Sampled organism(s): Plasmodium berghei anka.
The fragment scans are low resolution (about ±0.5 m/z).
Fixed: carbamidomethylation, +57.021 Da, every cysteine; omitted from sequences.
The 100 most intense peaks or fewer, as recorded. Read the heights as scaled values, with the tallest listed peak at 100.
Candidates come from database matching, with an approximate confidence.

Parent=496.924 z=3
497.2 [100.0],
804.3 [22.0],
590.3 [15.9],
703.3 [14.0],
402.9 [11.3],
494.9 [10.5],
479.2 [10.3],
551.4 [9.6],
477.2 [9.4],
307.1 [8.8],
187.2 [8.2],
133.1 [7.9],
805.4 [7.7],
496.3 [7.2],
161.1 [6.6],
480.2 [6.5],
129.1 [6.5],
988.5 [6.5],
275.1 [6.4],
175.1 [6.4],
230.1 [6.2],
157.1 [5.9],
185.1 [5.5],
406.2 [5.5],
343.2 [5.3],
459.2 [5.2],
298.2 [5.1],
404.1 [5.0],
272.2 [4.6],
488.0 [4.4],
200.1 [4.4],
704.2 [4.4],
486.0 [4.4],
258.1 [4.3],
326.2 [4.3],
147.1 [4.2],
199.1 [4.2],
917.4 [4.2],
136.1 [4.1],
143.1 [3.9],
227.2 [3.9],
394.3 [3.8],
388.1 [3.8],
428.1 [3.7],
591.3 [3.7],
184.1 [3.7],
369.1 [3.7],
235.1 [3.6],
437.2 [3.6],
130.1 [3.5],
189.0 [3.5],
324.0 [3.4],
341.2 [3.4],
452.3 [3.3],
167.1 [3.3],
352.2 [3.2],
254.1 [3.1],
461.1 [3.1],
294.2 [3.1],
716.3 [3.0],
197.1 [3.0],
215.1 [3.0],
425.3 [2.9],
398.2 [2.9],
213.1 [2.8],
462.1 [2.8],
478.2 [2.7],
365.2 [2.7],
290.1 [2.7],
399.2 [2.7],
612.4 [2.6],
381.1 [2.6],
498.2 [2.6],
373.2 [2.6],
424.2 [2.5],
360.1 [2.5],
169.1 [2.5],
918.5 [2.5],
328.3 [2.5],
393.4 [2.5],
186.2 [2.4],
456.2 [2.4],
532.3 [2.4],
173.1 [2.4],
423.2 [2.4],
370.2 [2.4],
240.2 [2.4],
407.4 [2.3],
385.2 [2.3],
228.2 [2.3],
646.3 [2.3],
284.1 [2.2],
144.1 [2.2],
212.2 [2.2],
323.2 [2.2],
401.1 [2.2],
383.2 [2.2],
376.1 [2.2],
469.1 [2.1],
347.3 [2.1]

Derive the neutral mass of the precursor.
In daltons, 1487.750, from (m/z − 1.00728) × 3.

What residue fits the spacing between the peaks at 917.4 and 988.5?
Taking the difference yields 71.1, in agreement with alanine (A), residue mass 71.0.

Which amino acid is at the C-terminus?
Residue: arginine (R).

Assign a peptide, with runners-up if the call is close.
CNILAITGNKNDR
Probability correct: 99%
Could also be: nothing close

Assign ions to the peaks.
- 175.1: y1
- 290.1: y2
- 532.3: y4
- 646.3: y5
- 703.3: y6
- 352.2: y6^2
- 804.3: y7
- 402.9: y7^2
- 917.4: y8
- 459.2: y8^2
- 988.5: y9
- 494.9: y9^2
- 551.4: y10^2
- 275.1: b2
- 388.1: b3
- 479.2: b9^2
- 157.1: y1-H2O
- 133.1: a1
- 360.1: a3
- 704.2: y6 13C
- 805.4: y7 13C
- 918.5: y8 13C

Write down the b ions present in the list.
b2, b3 and b9.

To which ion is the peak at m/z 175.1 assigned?
The peak at m/z 175.1 is y1: the last residue (R), charge 1+.